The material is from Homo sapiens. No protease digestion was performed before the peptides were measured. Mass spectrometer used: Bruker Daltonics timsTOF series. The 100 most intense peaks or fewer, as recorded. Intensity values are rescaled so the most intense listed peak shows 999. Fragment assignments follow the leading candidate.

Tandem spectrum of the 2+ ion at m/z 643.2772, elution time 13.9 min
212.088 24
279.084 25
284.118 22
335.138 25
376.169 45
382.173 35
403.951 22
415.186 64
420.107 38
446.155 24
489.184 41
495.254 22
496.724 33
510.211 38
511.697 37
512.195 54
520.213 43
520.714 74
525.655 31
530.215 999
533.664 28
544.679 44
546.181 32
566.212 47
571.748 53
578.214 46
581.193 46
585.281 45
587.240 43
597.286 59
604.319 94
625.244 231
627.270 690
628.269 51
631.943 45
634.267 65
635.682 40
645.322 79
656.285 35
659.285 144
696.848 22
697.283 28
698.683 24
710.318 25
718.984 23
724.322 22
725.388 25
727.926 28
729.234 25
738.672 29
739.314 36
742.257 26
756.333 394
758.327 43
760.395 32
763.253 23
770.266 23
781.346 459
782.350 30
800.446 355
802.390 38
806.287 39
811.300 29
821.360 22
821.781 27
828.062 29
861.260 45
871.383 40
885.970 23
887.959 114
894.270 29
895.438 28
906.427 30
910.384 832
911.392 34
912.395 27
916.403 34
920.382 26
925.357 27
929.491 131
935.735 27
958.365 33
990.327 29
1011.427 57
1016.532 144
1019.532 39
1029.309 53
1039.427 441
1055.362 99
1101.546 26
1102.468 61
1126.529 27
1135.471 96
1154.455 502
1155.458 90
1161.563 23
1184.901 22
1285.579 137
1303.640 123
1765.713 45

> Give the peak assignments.
284.12  int PGE
376.17  y3
382.17  b7-H2O^2
510.21  int PPGEE
520.21  b9^2
530.22  b4
625.24  int PPGEED
627.27  b5
628.27  b5 isotope
634.27  prec-H2O^2
659.29  y6
724.32  b6
756.33  y7
781.35  b7
782.35  b7 isotope
910.38  b8
911.39  b8 isotope
912.40  b8 2nd isotope
1011.43  a9
1039.43  b9
1154.46  b10
1155.46  b10 isotope

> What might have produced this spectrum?
REEDPPGEEDL (0.99)

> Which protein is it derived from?
Carbonic anhydrase 9 (CA9, Q16790), residues 73 to 83.

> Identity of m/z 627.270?
At m/z 627.270 the ion is b5, which denotes the first 5 residues (REEDP), charge 1+.

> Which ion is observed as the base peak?
m/z 530.215 corresponds to b4, i.e. the first 4 residues (REED), charge 1+.